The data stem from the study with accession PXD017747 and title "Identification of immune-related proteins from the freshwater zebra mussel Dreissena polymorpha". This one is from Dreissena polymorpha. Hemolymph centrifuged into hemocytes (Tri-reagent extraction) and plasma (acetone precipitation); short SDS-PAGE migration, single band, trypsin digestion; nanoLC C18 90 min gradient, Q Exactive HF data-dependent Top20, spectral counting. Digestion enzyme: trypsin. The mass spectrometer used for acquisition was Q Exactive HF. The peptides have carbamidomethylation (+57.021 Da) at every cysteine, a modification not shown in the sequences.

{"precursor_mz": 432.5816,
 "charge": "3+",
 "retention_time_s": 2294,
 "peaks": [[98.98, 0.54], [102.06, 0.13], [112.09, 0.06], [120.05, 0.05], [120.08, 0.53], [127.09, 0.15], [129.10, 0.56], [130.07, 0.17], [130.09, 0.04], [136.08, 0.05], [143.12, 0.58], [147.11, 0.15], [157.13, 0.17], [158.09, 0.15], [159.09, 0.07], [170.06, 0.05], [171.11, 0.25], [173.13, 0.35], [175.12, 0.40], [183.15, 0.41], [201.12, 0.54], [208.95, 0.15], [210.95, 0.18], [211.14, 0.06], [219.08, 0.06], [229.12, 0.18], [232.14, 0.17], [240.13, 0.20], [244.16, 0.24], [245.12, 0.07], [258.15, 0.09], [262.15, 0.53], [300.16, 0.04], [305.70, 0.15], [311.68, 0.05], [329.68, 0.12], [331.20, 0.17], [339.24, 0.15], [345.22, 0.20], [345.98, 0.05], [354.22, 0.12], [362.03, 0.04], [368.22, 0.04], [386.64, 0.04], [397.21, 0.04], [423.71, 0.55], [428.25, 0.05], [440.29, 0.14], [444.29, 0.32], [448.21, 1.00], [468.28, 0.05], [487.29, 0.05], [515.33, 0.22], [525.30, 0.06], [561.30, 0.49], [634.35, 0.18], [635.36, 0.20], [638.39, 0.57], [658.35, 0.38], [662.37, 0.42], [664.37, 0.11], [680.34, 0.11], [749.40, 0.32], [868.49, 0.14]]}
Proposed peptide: GLEKPIPLGESR
Assignment confidence: very strong, 99%
Mods: none; Formula: C57H98N16O18; Calculated monoisotopic mass: 1294.7245 Da; Precursor mass error: -1.2 ppm; Bonds covered: 9 of 11; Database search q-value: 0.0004; Neutral mass: 1294.723 Da; Order not fixed by the main ion series: G1-L2, G9-E10
Identified fragments: y1 175.12; y2 262.15; y4 448.21; y5 561.30; y6 658.35; y6++ 329.68; y8 868.49; b2 171.11; b3 300.16; b4 428.25; b5 525.30; b6 638.39; b7++ 368.22; y1-NH3 158.09; y2-NH3 245.12; a2 143.12; KPI internal 339.24; PLGE internal 397.21; Imm-E 102.06; Imm-R-NH3 112.09